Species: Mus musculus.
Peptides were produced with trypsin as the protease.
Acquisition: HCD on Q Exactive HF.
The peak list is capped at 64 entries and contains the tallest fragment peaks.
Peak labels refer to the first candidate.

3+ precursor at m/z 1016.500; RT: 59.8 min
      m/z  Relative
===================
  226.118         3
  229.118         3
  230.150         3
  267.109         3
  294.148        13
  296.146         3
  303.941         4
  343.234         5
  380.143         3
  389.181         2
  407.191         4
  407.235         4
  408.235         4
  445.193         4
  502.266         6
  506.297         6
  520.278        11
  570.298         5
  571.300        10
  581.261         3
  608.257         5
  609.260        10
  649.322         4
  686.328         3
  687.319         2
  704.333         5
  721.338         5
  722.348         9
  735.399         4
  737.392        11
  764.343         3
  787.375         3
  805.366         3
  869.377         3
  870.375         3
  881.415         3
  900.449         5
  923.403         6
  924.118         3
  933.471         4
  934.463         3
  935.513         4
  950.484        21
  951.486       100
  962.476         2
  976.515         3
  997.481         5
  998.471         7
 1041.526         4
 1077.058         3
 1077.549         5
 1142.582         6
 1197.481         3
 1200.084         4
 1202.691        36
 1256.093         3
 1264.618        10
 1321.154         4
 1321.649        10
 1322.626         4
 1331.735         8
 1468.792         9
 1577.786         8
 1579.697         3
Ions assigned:
1202.691: y10
1331.735: y11
1468.792: y12
1041.526: y17++
1077.058: y18++
1142.582: y19++
1200.084: y20++
1264.618: y21++
1321.154: y22++
407.191: b3
520.278: b4
649.322: b5
764.343: b6
1579.697: b13
923.403: b15++
1256.093: y21-NH3++
389.181: b3-H2O
502.266: b4-H2O
1321.649: y22++ iso1
Peptide: YDKIEDMAMMTHLHEPAVLYNLKER (good, 90%)
Modifications: none; Molecular formula: C134H211N35O40S3; Matched intensity: 30%; Bond coverage: 9 of 24; Precursor neutral mass: 3046.478 Da; Order not fixed by the main ion series: Y1-K3, M9-L13, P16-R25